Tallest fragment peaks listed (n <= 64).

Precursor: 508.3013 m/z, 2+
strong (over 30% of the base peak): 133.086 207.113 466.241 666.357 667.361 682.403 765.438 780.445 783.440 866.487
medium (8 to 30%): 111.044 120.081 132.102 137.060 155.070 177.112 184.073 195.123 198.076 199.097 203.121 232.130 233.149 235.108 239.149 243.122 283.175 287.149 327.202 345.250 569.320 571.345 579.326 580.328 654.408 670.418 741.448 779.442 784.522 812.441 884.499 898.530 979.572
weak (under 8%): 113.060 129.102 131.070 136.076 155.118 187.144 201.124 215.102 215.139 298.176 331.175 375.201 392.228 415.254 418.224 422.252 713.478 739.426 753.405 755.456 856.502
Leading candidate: RPPAFITTI
Confidence: almost certain
Mods: none | Formula: C48H78N12O12 | Mass error: +1.8 ppm | Explained intensity: 21% | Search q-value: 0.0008 | Organism: Homo sapiens
Peak annotations: y1 132.102, y2 233.149, b4 422.252, b5 569.320, b6 682.403, b7++ 392.228, b8 884.499, y2-H2O 215.139, b7-H2O 765.438, b8-H2O 866.487, a6 654.408, a8 856.502, imm. F 120.081
Further peaks fit a co-eluting peptide: SFLSIGARY [z=2] - b2 235.108, y4 466.241, y5 579.326, y6 666.357, y7 779.442

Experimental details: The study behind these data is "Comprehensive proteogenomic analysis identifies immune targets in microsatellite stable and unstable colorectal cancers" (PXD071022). Sample origin: Homo sapiens. Undigested sample; no protease applied. What were the spectra measured on? Orbitrap Ascend.